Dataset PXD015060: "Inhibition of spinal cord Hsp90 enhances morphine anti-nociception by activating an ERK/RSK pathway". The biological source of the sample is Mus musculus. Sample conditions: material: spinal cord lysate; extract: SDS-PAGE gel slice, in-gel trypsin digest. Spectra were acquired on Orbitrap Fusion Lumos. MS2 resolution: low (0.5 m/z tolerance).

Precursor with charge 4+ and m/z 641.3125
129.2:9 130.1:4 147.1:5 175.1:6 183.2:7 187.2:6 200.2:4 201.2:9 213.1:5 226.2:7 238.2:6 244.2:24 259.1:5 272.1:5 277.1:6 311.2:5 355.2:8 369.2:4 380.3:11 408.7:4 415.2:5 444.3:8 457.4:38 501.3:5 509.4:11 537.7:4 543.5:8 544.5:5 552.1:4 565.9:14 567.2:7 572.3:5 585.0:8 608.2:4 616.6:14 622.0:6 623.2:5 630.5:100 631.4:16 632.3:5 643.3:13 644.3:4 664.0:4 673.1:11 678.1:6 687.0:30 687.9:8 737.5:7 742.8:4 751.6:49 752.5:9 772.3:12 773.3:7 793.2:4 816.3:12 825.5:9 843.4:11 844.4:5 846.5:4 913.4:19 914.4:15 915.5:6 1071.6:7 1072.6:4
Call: RPRPHDEELEIEM[Oxidation]AAEAQAEPK, high, 99%
Calculated mass: 2561.2180 Da; Mass error: +1.1 ppm; Bonds covered: 15 of 21; Source protein: Microtubule-associated protein 2 (Map2, P20357); Order not shown by the fragments: R1-D6
Fragment ions: 147.1: y1; 187.2: y3 2+; 244.2: y2; 355.2: y3-H2O; 380.3: b6 2+; 444.3: y4; 509.4: b8 2+; 565.9: b9 2+; 572.3: y5; 630.5: b10 2+; 643.3: y6; 687.0: b11 2+; 751.6: b12 2+; 772.3: y7; 816.3: b13-NH3 2+ or b13-H2O 2+; 843.4: y8; 844.4: y8 iso1; 914.4: y9; 915.5: y9 iso1